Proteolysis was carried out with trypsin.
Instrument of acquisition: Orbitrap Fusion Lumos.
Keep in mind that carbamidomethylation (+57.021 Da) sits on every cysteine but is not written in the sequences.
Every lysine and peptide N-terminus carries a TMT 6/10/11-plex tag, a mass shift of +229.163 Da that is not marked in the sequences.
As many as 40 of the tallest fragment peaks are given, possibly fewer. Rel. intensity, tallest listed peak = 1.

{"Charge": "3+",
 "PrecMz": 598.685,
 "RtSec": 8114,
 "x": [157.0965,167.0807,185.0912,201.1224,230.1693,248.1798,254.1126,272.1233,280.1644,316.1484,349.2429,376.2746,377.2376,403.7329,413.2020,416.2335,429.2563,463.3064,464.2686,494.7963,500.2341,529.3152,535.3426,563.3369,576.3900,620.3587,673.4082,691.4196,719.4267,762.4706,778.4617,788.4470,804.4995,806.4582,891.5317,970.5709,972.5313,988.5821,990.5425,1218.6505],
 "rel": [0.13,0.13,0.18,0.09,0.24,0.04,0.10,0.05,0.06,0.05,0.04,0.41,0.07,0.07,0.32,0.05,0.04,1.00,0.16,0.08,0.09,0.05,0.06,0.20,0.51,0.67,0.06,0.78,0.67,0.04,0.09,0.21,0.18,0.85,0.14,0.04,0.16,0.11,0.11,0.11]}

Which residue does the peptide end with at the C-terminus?
It is lysine (K).

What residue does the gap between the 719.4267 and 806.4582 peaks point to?
With a residue mass of 87.0320, serine (S) matches the gap of 87.0315.

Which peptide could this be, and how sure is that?
FSVGVSPSLDLSK (0.99)

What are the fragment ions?
157.10 internal-VG
167.08 internal-SP-H2O
185.09 internal-SP
201.12 internal-SL
230.17 intact tag
254.11 internal-SPS-H2O
272.12 internal-SPS
316.15 internal-SLD
349.24 a1
376.27 y1
377.24 b1
413.20 internal-PSLD
463.31 y2
464.27 b2
494.80 y7(2+)
535.34 a3
563.34 b3
576.39 y3
620.36 b4
673.41 y4-H2O
691.42 y4
719.43 b5
778.46 a6
788.45 b6-H2O
804.50 y5
806.46 b6
891.53 y6
970.57 y7-H2O
972.53 b8-H2O
988.58 y7
990.54 b8
1218.65 b10

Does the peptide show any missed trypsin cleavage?
The peptide contains none.

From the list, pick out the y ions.
y1, y2, y3, y4, y5, y6 and y7.

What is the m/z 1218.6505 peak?
m/z 1218.6505 is assigned as b10, that is, the first 10 residues (FSVGVSPSLD), charge 1+.